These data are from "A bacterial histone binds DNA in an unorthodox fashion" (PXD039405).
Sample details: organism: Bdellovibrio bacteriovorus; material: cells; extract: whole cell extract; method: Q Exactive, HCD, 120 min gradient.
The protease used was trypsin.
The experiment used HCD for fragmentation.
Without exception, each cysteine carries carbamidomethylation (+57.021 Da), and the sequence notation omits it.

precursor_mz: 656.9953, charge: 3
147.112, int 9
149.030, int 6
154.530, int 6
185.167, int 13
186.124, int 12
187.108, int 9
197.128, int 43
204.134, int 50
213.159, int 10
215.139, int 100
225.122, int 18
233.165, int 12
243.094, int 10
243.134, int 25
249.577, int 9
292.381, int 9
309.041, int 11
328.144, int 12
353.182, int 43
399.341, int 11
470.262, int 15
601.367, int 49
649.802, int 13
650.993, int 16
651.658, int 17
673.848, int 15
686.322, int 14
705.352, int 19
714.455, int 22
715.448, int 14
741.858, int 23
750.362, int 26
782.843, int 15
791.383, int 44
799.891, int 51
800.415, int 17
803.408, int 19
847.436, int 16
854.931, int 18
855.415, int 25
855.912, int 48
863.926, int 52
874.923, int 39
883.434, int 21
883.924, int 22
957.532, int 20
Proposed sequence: ELQVAVNFLNSILGNDGK with a calcium ion in place of two protons (+37.947 Da); the site is not settled
Confidence: weak
Neutral mass: 1967.964 Da
Explained peaks:
147.112 y1
186.124 y2-H2O
187.108 y2-NH3
204.134 y2
215.139 a2
225.122 b2-H2O
243.134 b2
353.182 b3-H2O
470.262 b4
650.993 prec-H2O+++
750.362 y14++
791.383 y15-NH3++
799.891 y15++
855.415 y16-NH3++
855.912 y16-NH3++ isotope
863.926 y16++